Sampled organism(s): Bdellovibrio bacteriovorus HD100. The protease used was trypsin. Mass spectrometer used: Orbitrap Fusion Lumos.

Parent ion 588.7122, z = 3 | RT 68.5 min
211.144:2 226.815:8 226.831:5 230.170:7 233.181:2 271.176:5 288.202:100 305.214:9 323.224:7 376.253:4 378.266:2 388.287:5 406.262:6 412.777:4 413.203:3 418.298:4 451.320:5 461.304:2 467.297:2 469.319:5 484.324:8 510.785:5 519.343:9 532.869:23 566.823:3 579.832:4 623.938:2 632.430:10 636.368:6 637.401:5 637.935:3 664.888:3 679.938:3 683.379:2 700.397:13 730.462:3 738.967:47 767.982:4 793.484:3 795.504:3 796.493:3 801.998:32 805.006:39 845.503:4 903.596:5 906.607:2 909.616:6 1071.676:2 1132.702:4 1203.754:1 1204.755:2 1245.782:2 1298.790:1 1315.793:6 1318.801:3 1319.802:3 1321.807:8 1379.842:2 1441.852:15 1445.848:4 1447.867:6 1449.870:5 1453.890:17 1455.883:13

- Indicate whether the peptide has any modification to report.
  Yes. Reportable: a TMTpro tag on the N-terminus and a TMTpro tag on K4.

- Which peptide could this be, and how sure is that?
  [+304.2071]-TLIK[+304.2071]PISDLR
Match probability: 0.99
Other possibilities: none

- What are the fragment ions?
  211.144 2 internal PI
226.815 8 none
226.831 5 none
230.170 7 none
233.181 2 none
271.176 5 y2-NH3
288.202 100 y2
305.214 9 whole tag
323.224 7 none
376.253 4 none
378.266 2 a1
388.287 5 none
406.262 6 b1
412.777 4 none
413.203 3 internal PISD
418.298 4 none
451.320 5 none
461.304 2 none
467.297 2 none
469.319 5 none
484.324 8 none
510.785 5 none
519.343 9 b2
532.869 23 b4²⁺
566.823 3 none
579.832 4 none
623.938 2 none
632.430 10 b3
636.368 6 none
637.401 5 none
637.935 3 b6²⁺
664.888 3 none
679.938 3 y9²⁺
683.379 2 none
700.397 13 y6
730.462 3 none
738.967 47 b8²⁺
767.982 4 none
793.484 3 none
795.504 3 b9²⁺
796.493 3 none
801.998 32 none
805.006 39 none
845.503 4 none
903.596 5 none
906.607 2 none
909.616 6 none
1071.676 2 none
1132.702 4 y7
1203.754 1 none
1204.755 2 none
1245.782 2 y8
1298.790 1 none
1315.793 6 none
1318.801 3 none
1319.802 3 none
1321.807 8 none
1379.842 2 none
1441.852 15 none
1445.848 4 none
1447.867 6 none
1449.870 5 none
1453.890 17 none
1455.883 13 none

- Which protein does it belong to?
  Xanthine dehydrogenase (xdhA, Q6MJY3), residues 449 to 458.